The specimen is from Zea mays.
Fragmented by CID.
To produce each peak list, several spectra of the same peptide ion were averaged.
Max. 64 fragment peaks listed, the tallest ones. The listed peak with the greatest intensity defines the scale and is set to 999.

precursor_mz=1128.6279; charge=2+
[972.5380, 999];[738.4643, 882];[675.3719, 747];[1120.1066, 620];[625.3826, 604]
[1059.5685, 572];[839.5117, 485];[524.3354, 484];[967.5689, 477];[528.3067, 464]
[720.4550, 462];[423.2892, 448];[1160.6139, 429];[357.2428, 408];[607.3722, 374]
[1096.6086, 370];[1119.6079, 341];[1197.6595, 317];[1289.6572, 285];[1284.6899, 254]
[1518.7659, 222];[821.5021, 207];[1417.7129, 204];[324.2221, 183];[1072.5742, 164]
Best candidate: LPLVTTLTQETSPSIFGNPIK
Reliability: very strong
Modified residues: none
Theoretical neutral mass: 2255.2413 Da
Share of listed intensity explained: 99%
Bond coverage: 13 of 20
Residues the ladder does not order: L1-L3, P13-I15, G17-N18, P19-K21
Marked peaks: 972.5380 (y9), 738.4643 (b7), 675.3719 (y6), 1120.1066 (p-17^2), 625.3826 (b6), 1059.5685 (y10), 839.5117 (b8), 524.3354 (b5), 967.5689 (b9), 528.3067 (y5), 720.4550 (b7-18), 423.2892 (b4), 1160.6139 (y11), 357.2428 (y3), 607.3722 (b6-18), 1096.6086 (b10), 1119.6079 (p-18^2), 1197.6595 (b11), 1289.6572 (y12), 1284.6899 (b12), 1518.7659 (y14), 821.5021 (b8-18), 1417.7129 (y13), 324.2221 (b3)